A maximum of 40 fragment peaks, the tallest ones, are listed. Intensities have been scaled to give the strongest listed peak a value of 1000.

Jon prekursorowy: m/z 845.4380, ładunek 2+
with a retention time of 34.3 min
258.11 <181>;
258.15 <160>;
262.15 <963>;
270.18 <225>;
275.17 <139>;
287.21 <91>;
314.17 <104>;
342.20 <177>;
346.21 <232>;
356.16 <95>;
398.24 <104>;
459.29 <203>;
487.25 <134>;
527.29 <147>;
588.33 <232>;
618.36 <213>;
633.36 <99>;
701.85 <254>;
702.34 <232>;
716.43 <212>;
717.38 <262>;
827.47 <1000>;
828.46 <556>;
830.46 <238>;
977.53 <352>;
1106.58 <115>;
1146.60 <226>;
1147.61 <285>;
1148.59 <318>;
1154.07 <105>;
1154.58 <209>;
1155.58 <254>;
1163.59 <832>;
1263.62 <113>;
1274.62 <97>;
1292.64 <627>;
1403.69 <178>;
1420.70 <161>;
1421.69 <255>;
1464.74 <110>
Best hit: GVIQEGEFLEELAQK
Conf.: 99%
Also possible: none close
Elemental formula: C75H120N18O26
Calculated monoisotopic mass: 1688.8621 Da
Precursor mass error: -0.4 ppm
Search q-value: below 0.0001
Labelled peaks: 258.11 [internal QE], 258.15 [y2-NH3], 270.18 [b3], 275.17 [y2], 314.17 [internal ELA], 346.21 [y3], 398.24 [b4], 459.29 [y4], 527.29 [b5], 588.33 [y5], 701.85 [y12-H2O 2+], 702.34 [y12-NH3 2+], 717.38 [y6], 830.46 [y7], 977.53 [y8], 1106.58 [y9], 1163.59 [y10], 1274.62 [y11-H2O], 1292.64 [y11], 1403.69 [y12-NH3], 1420.70 [y12]

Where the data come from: Sample from Myxococcus xanthus DK 1622. Conditions of this sample: strain: DK1622 background; material: cells. Proteins were digested with trypsin. Fragment spectra were generated by HCD and measured on Orbitrap Exploris 480.